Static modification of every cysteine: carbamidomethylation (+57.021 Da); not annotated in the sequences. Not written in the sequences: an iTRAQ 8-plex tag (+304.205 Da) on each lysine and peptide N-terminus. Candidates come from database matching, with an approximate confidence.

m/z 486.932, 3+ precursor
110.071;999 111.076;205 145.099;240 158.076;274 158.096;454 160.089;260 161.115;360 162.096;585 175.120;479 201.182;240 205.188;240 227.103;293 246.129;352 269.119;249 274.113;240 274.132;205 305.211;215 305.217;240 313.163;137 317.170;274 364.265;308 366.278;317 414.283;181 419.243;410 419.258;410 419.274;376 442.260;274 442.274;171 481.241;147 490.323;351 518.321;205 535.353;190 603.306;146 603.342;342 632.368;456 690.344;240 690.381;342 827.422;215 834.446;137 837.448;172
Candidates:
#1 NVNHSWIER (95%)
Calculated mass: 1457.7682 Da; Explained intensity: 32%; Bond coverage: 5 of 8; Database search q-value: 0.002; Taxon: Felis catus; Neutral mass: 1457.774 Da; Stretches of unproven order: S5-E8
Annotation:
110.071,immonium H
111.076,immonium H isotope
175.120,y1
305.211,tag ion
419.258,b1
490.323,a2
518.321,b2
632.368,b3
690.344,y5
827.422,y6

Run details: The biological source of the sample is Felis catus. Digested with trypsin. MS/MS acquired on TripleTOF 5600.